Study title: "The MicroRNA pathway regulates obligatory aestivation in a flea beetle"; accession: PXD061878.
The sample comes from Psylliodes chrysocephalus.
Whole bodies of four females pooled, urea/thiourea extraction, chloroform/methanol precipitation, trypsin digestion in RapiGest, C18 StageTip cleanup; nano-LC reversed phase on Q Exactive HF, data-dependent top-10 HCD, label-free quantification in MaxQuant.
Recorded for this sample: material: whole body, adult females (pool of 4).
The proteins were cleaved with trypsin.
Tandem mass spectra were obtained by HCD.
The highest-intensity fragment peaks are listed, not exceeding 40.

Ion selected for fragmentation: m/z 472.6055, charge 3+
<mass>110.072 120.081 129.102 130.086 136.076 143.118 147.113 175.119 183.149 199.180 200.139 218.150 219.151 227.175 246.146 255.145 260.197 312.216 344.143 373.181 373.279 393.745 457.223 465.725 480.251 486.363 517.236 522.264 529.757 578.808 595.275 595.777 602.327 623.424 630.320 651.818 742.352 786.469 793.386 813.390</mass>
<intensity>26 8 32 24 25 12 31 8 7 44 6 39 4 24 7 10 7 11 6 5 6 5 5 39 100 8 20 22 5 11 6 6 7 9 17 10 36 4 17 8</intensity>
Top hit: RTDSGLYHILLK
Confidence: 0.99
PTMs: none
Monoisotopic mass: 1414.7932 Da
Error: +1.0 ppm
Explained intensity: 58%
Source protein: non-specific serine/threonine protein kinase (PSYICH_LOCUS4557, A0A9P0CR31)
Position in protein: 5886-5897
Species: Psylliodes chrysocephalus
Residues the ladder does not order: R1-D3, S4-G5
Ion assignments:
  147.113 y1
  260.197 y2
  373.279 y3
  486.363 y4
  623.424 y5
  312.216 y5^2
  393.745 y6^2
  373.181 b3
  517.236 b5
  630.320 b6
  793.386 b7
  465.725 b8^2
  522.264 b9^2
  578.808 b10^2
  129.102 y1-H2O
  130.086 y1-NH3
  602.327 a6
  199.180 int IL-CO
  227.175 int IL
  110.072 H immonium
  136.076 Y immonium